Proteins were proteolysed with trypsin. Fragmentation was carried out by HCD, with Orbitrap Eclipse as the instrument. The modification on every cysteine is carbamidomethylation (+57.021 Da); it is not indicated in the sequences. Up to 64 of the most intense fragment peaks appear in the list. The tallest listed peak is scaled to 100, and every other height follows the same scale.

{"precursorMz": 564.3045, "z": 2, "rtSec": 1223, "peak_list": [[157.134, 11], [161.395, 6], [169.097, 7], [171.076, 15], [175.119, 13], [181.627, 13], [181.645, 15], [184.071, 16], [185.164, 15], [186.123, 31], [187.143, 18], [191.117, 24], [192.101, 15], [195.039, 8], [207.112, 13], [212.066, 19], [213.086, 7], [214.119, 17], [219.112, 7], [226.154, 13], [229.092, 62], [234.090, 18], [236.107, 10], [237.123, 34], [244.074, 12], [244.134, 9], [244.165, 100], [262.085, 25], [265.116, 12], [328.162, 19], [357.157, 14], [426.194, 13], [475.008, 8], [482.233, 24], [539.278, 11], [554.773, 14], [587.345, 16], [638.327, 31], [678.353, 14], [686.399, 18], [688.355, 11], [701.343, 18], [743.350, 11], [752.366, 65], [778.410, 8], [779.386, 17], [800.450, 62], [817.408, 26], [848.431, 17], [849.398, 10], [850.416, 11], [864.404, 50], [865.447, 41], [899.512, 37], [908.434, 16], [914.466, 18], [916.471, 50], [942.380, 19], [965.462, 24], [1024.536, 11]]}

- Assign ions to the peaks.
  212.07 b2-NH3
226.15 y2-H2O
229.09 b2
244.17 y2
328.16 b3
587.35 y5
686.40 y6
800.45 y7
899.51 y8

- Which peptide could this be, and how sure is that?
    NNVNVETIPK | 99%
Likely co-fragmented peptide: CTINGVSYGR [z=2] - y1 175.12, b2 262.09, y4 482.23, y6 638.33, y7 752.37, y8 865.45